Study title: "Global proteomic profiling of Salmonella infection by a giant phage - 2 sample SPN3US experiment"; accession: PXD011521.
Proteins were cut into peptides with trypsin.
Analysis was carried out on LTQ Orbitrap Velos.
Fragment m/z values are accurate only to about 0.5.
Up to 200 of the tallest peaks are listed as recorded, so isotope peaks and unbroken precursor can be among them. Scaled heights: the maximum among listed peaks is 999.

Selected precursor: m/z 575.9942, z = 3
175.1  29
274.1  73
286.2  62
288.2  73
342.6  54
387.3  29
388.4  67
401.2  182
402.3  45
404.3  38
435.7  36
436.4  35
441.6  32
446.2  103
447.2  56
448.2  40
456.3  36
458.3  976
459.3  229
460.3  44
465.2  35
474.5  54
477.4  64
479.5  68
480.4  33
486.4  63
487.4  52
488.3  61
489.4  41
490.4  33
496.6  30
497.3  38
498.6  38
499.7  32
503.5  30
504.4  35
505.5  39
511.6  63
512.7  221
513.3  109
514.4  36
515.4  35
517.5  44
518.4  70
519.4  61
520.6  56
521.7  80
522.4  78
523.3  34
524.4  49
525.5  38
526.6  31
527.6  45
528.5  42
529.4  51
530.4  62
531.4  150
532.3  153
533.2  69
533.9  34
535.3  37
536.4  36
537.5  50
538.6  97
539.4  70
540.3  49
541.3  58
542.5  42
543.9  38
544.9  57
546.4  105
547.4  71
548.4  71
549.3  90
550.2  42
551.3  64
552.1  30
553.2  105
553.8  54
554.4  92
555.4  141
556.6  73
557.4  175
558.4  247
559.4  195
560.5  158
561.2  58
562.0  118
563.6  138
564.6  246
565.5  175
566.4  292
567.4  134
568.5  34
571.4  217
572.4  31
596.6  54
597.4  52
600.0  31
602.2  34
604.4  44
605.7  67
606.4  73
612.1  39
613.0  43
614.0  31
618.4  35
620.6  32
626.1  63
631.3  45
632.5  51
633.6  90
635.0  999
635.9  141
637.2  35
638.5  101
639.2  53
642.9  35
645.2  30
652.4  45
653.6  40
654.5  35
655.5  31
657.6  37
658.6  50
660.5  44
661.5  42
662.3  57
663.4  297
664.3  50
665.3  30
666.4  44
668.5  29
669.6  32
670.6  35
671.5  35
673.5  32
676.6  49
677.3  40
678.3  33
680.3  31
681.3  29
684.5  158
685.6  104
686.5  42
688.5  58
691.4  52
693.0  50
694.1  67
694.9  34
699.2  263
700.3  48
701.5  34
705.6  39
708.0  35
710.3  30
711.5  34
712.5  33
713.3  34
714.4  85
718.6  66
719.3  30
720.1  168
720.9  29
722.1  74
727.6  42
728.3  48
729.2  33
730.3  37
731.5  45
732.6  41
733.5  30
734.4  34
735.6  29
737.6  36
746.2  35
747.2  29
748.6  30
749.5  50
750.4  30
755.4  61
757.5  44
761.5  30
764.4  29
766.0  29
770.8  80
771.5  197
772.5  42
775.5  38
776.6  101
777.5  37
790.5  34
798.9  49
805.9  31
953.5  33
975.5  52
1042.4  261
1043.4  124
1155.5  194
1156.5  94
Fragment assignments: {"175.1": "y1", "288.2": "y2", "401.2": "y3", "458.3": "y4", "571.4": "y5", "684.5": "y6", "555.4": "b5", "1042.4": "b10", "1155.5": "b11", "635.0": "b12 2+", "663.4": "b13 2+", "720.1": "b14 2+", "776.6": "b15 2+", "402.3": "y3 iso1", "459.3": "y4 iso1", "572.4": "y5 iso1", "1043.4": "b10 iso1", "1156.5": "b11 iso1"}
Call: (+26.02)-KGELTVDDSAIIGIIR
Confidence: 55%
Also possible: none of these [45%]
Precursor neutral mass: 1724.961 Da